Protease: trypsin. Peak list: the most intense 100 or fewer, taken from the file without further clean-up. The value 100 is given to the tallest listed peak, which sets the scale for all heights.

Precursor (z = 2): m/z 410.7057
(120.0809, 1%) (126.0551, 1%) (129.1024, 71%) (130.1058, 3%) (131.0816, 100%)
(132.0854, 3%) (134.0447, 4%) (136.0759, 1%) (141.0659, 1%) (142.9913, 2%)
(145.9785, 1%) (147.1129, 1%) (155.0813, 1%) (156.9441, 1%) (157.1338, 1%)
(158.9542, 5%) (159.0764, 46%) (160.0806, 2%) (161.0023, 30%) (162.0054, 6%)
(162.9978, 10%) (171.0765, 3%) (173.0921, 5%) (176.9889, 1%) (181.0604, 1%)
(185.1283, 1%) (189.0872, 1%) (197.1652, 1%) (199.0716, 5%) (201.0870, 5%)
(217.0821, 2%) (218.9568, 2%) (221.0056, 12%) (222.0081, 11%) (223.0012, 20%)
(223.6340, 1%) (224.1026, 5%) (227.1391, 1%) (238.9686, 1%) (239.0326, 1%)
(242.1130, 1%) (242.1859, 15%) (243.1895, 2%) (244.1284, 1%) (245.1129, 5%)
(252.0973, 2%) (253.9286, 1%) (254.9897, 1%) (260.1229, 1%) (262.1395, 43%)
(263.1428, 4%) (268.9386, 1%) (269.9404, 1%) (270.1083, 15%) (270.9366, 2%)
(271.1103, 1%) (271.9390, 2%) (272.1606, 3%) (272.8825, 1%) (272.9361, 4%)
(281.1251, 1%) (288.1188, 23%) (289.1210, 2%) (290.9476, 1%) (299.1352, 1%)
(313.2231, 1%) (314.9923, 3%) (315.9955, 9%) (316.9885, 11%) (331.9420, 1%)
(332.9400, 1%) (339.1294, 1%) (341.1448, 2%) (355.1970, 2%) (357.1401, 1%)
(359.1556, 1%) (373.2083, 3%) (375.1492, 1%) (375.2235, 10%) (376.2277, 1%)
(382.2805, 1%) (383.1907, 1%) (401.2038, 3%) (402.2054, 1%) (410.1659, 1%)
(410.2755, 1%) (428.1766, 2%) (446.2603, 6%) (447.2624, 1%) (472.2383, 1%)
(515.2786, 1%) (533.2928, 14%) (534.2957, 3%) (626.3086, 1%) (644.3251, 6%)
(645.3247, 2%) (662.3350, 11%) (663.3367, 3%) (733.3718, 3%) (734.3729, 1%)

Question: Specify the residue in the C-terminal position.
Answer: It is aspartate (D).

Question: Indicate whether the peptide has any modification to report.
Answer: Nope.

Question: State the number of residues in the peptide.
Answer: Length: 8 residues.

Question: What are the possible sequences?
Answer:
1) SAESALKD (99%)

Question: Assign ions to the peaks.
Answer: 131.0816: a2+, 132.0854: a2+ isotope, 134.0447: y1+, 141.0659: b2-H2O+, 157.1338: internal AL-CO, 159.0764: b2+, 160.0806: b2+ isotope, 173.0921: internal AE-CO, 185.1283: internal AL, 189.0872: internal ES-CO, 199.0716: internal ES-H2O, 201.0870: internal AE, 217.0821: internal ES, 223.6340: y4++, 242.1859: internal LK, 243.1895: internal LK isotope, 244.1284: y2-H2O+, 245.1129: y2-NH3+, 260.1229: a3+, 262.1395: y2+, 263.1428: y2+ isotope, 270.1083: b3-H2O+, 271.1103: b3-H2O+ isotope, 272.1606: internal SAL, 288.1188: b3+, 289.1210: b3+ isotope, 313.2231: internal ALK, 357.1401: b4-H2O+, 359.1556: internal AESA, 375.1492: b4+, 375.2235: y3+, 376.2277: y3+ isotope, 401.2038: internal ESAL, 402.2054: internal ESAL isotope, 428.1766: b5-H2O+, 446.2603: y4+, 447.2624: y4+ isotope, 515.2786: y5-H2O+, 533.2928: y5+, 534.2957: y5+ isotope, 644.3251: y6-H2O+, 645.3247: y6-H2O+ isotope, 662.3350: y6+, 663.3367: y6+ isotope, 733.3718: y7+, 734.3729: y7+ isotope

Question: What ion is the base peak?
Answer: Ion a2+ is the peak at m/z 131.0816: the first 2 residues (SA), charge 1+, minus CO.

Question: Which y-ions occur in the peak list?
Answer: y1, y2, y3, y4, y5, y6 and y7.

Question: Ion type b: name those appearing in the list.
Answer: b2, b3 and b4.